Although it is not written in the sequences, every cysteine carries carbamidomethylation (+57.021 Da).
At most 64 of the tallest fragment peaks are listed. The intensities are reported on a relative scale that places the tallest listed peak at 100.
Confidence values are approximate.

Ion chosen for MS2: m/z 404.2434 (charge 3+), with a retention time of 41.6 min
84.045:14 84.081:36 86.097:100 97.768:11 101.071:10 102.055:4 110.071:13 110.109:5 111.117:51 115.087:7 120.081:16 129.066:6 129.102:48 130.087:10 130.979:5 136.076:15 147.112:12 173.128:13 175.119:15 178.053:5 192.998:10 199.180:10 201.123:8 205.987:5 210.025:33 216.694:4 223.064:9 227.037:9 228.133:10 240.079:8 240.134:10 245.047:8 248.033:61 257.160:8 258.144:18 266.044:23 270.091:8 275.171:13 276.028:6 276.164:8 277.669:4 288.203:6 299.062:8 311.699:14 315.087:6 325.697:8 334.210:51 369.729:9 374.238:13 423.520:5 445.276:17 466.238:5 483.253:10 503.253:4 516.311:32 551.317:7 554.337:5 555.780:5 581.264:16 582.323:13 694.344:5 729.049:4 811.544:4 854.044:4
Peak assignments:
  147.11 y(1) +K
  275.17 y(2) +Q
  374.24 y(3) +V
  445.28 y(4) +A
  516.31 y(5) +A
  240.13 b(2) +(-17.03)-QK
  483.25 b(4) +KD
  582.32 b(5) +V
  129.10 y(1)-H2O
  130.09 y(1)-NH3
  257.16 y(2)-H2O
  258.14 y(2)-NH3
  84.05 a(1)
  84.08 Imm-K-NH3
  86.10 Imm-L/I
  101.07 Imm-Q
Top candidate: (-17.03)-QKKDVIAAVQK 99%
PTMs: cyclisation to pyroglutamate on the N-terminus; Calculated mass: 1209.7081 Da; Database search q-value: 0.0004; Neutral mass: 1209.708 Da

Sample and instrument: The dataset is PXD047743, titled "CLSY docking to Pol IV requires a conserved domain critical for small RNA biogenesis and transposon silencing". The sample analysed here came from Arabidopsis thaliana. The sample: material: flowers, immunoprecipitated. The digest was prepared with trypsin. Tandem mass spectra were obtained on Q Exactive.